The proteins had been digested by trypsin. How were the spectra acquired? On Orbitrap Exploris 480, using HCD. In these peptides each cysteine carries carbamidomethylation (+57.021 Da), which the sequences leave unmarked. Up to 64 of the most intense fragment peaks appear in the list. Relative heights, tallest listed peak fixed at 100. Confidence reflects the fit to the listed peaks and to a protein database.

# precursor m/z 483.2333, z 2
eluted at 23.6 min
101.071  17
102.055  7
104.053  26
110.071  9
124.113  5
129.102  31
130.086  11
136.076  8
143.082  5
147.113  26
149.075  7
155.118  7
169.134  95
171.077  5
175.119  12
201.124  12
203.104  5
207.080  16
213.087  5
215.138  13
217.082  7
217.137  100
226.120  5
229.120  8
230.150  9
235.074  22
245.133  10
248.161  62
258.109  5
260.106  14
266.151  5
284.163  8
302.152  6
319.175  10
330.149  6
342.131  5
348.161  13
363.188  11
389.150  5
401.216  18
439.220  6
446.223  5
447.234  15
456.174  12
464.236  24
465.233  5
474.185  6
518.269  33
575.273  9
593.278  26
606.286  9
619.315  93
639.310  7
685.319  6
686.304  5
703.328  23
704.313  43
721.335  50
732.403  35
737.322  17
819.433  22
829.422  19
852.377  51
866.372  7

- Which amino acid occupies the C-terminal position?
  It is lysine (K).

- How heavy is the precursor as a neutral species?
  Taking the proton mass 1.00728 off the m/z and then multiplying by 2 gives 964.452 Da.

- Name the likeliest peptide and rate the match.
  IMQETDTK, secure

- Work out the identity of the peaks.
  217.137 a2, 248.161 y2, 852.377 y7, 721.335 y6, 704.313 y6-NH3, 129.102 y1-H2O, 593.278 y5, 104.053 Imm-M, 147.113 y1, 464.236 y4, 703.328 y6-H2O, 101.071 Imm-Q, 260.106 internal MQ, 363.188 y3, 130.086 y1-NH3, 245.133 b2, 575.273 y5-H2O, 230.150 y2-H2O, 102.055 Imm-E, 217.082 internal TD, 474.185 internal QETD, 258.109 internal QE, 446.223 y4-H2O, 389.150 internal MQE
Probably co-isolated: M[+15.9949]SITAQSGR (2+, m/z 483.74): 175.119 y1, 235.074 b2, 319.175 y3, 348.161 b3, 447.234 y4, 518.269 y5, 619.315 y6, 732.403 y7, 819.433 y8